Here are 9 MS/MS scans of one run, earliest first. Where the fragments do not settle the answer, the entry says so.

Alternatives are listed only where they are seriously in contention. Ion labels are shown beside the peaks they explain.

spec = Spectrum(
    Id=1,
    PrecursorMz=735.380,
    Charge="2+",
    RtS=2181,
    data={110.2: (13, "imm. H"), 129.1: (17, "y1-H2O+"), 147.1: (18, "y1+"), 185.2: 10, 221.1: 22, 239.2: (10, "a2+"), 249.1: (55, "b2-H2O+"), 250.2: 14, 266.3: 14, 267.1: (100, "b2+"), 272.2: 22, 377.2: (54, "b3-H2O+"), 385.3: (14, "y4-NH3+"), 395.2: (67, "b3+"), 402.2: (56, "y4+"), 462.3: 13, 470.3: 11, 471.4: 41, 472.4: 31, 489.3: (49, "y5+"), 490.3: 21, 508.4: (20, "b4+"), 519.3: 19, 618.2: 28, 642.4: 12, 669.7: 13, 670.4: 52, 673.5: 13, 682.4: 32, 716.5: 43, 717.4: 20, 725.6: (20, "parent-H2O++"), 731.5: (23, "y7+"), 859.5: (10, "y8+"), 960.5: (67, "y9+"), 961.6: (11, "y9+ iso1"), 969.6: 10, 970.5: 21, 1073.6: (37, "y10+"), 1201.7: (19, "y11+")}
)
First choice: EHQITQLESPSAK as its M+2 isotope
ID confidence: firm, 99%
Modified residues: none

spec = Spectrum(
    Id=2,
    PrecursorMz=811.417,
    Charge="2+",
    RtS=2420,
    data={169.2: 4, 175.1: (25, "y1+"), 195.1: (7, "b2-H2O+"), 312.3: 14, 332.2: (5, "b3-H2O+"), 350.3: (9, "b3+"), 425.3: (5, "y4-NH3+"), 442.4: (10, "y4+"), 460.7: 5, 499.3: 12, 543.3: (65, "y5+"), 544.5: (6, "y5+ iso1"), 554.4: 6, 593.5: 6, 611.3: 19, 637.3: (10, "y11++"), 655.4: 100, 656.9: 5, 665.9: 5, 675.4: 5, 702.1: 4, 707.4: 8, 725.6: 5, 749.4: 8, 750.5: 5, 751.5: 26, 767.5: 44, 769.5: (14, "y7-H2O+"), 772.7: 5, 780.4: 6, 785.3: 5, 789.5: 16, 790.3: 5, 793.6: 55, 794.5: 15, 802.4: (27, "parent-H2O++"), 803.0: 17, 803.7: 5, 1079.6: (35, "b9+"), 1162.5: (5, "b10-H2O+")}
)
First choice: (ac)-IGHTVEREDTPAVR
ID confidence: speculative, 30%

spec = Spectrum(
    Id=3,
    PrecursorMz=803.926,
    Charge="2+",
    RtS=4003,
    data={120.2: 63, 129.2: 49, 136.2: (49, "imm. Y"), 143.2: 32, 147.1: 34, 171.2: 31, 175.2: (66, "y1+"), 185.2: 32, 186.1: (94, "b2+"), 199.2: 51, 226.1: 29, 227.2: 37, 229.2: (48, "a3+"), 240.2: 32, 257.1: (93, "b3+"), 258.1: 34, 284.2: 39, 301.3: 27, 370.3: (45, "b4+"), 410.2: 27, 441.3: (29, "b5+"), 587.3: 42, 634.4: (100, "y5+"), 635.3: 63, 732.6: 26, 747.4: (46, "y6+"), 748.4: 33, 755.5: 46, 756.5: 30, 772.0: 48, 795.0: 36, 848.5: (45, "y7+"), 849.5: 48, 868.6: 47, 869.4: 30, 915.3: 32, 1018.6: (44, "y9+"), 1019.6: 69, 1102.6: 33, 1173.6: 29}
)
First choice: NAALAM(ox)GLTLPQAYR as its M+1 isotope
ID confidence: firm, 99%
Modified residues: oxidation on M6

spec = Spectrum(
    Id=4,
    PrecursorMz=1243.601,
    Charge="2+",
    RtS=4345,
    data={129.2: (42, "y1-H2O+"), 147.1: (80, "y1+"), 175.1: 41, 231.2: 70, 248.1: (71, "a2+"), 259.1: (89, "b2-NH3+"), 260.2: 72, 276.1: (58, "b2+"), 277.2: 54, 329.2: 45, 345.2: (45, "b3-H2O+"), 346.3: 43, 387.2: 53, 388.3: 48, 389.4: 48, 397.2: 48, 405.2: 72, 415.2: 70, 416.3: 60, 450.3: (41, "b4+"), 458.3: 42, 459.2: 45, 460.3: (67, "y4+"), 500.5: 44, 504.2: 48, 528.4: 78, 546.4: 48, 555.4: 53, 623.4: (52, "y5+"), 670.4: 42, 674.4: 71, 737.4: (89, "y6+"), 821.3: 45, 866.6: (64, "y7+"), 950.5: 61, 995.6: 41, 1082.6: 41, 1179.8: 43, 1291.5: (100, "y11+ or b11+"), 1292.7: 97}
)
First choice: QFSSLQM(ox)EVQPLSQENYAELK as its M+1 isotope
ID confidence: firm, 98%
Modified residues: oxidation on M7

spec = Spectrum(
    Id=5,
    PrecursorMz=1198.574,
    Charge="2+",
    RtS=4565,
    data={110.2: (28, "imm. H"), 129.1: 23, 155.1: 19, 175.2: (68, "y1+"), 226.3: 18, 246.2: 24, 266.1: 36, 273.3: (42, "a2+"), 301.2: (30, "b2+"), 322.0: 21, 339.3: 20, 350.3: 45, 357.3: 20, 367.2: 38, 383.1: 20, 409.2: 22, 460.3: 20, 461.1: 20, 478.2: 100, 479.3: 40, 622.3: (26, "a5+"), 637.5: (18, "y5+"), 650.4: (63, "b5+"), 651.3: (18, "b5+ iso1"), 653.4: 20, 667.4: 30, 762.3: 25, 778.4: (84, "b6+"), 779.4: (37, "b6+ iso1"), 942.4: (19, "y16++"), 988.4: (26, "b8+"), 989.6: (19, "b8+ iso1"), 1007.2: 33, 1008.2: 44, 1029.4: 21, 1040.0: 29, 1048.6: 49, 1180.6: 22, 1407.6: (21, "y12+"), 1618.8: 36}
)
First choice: NWPDHQPLPSTDQLEYLADR as its M+1 isotope
ID confidence: fair, 80%
Alternatives: NWPDHQPLPSTDQ(deam)LEYLADR (speculative, 10%)

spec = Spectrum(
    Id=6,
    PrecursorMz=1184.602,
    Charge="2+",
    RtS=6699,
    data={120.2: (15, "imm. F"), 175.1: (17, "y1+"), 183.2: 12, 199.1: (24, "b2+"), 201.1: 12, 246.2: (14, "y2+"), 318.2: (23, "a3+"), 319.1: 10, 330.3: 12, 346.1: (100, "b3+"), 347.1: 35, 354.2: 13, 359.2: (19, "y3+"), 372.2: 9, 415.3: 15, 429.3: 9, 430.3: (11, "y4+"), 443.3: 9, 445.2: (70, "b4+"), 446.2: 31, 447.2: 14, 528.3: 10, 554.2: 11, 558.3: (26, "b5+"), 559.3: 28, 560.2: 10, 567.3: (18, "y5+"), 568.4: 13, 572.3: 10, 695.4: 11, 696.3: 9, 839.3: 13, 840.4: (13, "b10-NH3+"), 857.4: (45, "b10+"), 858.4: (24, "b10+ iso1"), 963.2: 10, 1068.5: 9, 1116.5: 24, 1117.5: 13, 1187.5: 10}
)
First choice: (+26)-DGFVIAGGGGM(ox)VVVEELEHALAR
ID confidence: good, 90%
Modified residues: an acetaldehyde adduct on the N-terminus and oxidation on M11

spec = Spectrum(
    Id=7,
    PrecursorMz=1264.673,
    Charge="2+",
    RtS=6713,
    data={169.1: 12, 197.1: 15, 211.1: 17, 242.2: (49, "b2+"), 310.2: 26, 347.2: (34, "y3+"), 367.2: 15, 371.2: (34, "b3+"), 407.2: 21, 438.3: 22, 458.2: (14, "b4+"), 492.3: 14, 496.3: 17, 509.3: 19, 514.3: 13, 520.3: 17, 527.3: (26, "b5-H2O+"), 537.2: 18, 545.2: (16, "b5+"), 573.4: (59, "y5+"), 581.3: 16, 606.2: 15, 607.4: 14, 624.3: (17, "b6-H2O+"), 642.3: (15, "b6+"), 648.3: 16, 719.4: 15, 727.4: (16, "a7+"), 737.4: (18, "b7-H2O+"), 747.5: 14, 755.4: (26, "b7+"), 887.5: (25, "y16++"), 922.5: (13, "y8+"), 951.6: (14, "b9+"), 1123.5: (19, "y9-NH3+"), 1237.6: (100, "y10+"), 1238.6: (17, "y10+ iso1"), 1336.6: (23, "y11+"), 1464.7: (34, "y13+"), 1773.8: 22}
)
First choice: LQESSPLPVLGAVPW(diox)SFDLIATR
ID confidence: good, 85%
Modified residues: dioxidation on W15

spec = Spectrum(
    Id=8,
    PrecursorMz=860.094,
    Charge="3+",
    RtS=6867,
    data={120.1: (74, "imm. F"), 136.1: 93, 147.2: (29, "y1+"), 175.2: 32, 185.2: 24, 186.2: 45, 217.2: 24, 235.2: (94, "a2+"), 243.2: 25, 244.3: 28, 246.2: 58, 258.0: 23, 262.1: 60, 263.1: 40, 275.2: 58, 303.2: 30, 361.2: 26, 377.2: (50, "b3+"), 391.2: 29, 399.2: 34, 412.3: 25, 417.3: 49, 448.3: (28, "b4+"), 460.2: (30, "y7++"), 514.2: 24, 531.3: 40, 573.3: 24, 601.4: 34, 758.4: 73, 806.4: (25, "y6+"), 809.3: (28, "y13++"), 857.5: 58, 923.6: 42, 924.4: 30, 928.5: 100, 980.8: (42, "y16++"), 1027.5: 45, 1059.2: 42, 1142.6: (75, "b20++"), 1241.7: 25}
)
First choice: DFNAGLLTEQQAQELIDHFIM(ox)K as its M+1 isotope
ID confidence: good, 90%
Modified residues: oxidation on M21

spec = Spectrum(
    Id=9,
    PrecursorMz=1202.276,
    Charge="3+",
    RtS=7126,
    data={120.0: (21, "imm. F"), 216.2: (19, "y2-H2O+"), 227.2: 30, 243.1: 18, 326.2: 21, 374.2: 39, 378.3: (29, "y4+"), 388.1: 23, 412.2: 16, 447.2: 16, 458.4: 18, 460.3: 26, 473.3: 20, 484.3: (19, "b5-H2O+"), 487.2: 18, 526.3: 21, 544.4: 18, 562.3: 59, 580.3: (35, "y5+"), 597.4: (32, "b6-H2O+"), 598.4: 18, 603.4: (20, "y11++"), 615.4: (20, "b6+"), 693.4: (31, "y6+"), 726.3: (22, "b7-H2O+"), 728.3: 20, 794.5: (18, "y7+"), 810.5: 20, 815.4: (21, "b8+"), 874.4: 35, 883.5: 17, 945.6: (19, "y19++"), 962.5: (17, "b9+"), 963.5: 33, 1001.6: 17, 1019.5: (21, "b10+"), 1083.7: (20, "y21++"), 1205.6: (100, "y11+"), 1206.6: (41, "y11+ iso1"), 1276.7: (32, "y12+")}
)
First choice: ASQNTIEAFGPLLPEFLGGSADLAPSNLTLW(ox)SGSK
ID confidence: tentative, 40%

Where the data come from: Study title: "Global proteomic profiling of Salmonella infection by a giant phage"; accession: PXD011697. The study asks whether mass spectrometry can characterise the proteome of the giant Salmonella phage SPN3US during liquid infection of Salmonella Typhimurium. Cultures were infected with phage or mock-infected with buffer and sampled at several time points after infection. Whole-cell proteins were separated by SDS-PAGE and each lane was cut into slices for LC-MS/MS. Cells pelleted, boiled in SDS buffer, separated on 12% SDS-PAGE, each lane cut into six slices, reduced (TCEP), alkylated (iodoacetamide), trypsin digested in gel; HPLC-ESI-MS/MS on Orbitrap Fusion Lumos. Recorded for this sample: organism: Salmonella enterica serovar Typhimurium; material: cells; medium: M9CA medium with glucose. Peptides were generated by digestion with trypsin. These spectra were measured on Orbitrap Fusion Lumos. MS2 resolution: low (0.5 m/z tolerance).